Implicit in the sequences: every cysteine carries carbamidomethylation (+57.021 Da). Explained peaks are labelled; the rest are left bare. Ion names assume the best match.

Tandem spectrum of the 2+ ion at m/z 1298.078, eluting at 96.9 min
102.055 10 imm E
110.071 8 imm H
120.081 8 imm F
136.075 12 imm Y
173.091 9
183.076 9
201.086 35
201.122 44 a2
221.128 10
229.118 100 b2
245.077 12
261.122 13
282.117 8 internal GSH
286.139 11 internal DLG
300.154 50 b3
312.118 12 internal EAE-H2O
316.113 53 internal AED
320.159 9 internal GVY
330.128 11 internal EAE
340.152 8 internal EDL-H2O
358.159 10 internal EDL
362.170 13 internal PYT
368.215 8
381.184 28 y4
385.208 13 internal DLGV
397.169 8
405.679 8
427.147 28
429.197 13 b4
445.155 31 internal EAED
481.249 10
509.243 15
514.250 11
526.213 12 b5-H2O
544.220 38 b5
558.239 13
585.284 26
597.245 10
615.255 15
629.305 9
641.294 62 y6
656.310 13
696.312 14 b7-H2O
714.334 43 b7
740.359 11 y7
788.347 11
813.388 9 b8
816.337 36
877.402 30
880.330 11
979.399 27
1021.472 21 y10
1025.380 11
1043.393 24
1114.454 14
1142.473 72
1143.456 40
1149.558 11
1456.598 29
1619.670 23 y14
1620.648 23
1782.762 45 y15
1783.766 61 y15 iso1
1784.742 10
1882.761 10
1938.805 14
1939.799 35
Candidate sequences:
- VEAEDLGVYYCFQGSHVPYTFGG (0.99)
Elemental formula: C119H163N27O37S | Monoisotopic mass: 2594.1424 Da | Bonds covered: 11 of 22 | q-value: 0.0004 | Specificity: one end was not made by the enzyme | Order not shown by the fragments: V1-E2, L6-G7, Y10-Q13, G14-H16, P18-Y19, T20-G23

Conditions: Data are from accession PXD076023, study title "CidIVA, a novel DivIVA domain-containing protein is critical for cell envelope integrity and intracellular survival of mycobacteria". Recorded for this sample: organism: Mycobacterium smegmatis; material: cell lysate immunoprecipitate; treatment: anti-FLAG pull-down; time: 12 h growth. Proteins were cut into peptides with trypsin. Acquisition: HCD on orbitrap.